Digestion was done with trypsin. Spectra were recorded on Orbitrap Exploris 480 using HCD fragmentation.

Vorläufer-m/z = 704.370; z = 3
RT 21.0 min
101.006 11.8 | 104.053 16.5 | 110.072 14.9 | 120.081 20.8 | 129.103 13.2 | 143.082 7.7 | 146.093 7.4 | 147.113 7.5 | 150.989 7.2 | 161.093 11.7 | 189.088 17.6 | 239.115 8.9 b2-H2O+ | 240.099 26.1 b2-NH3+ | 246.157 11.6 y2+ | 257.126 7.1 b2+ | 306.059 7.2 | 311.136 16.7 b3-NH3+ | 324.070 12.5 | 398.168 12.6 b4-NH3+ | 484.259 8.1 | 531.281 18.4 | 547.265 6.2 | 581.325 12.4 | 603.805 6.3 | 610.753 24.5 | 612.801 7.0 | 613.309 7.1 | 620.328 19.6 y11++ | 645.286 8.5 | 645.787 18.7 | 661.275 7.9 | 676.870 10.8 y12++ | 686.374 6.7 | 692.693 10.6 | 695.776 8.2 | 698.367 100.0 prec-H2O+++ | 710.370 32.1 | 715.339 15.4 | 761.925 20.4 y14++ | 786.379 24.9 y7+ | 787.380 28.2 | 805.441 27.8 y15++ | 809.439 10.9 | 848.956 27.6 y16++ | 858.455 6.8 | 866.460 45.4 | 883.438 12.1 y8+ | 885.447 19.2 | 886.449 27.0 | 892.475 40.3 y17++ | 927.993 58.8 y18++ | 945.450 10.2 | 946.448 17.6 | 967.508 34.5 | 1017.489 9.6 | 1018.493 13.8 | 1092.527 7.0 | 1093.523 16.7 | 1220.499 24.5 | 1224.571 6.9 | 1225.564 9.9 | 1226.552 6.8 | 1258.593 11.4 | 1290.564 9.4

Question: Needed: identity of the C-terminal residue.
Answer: R, that is, arginine.

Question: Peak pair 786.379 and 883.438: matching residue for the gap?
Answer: The peaks are 97.059 apart, matching proline (P) with residue mass 97.053.

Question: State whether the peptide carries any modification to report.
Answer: Negative.

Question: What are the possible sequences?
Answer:
#1 QQASSSLGLTVRPPNAEEAR: near certain, 99%
Another precursor seems to contribute: VRSEGADAVMFGGYHPEASK [z=3] - y1+ 147.11, y5+ 531.28, b7+ 715.34, b9+ 885.45, y9+ 945.45